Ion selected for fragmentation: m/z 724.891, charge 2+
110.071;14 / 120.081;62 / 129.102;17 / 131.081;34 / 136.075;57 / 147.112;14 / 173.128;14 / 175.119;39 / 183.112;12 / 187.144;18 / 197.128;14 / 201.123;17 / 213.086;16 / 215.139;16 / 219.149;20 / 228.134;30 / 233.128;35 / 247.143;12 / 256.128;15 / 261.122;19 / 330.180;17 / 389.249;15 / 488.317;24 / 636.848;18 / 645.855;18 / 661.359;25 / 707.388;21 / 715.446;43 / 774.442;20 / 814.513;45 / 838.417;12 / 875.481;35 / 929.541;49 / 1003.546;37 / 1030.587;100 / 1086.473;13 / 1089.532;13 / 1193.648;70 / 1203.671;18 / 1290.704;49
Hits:
- [Carbamidomethyl]-TPYTDVNIVTIR | 80%
Observed mass: 1447.767 Da
Fragment matches: 175.119 = y1, 389.249 = y3, 488.317 = y4, 715.446 = y6, 814.513 = y7, 929.541 = y8, 1030.587 = y9, 1193.648 = y10, 1290.704 = y11, 645.855 = y11^2+, 256.128 = b2, 636.848 = y11-H2O^2+, 131.081 = a1, 228.134 = a2, 173.128 = internal VT-CO, 183.112 = internal VT-H2O, 187.144 = internal TI-CO, 197.128 = internal TI-H2O, 201.123 = internal VT, 215.139 = internal TI, 233.128 = internal PY-CO, 261.122 = internal PY, 136.075 = imm(Y)

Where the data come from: The sample analysed here came from Mus musculus. Sample conditions: genotype: wild type. Cleaved with trypsin. Acquired on Q Exactive Plus with HCD.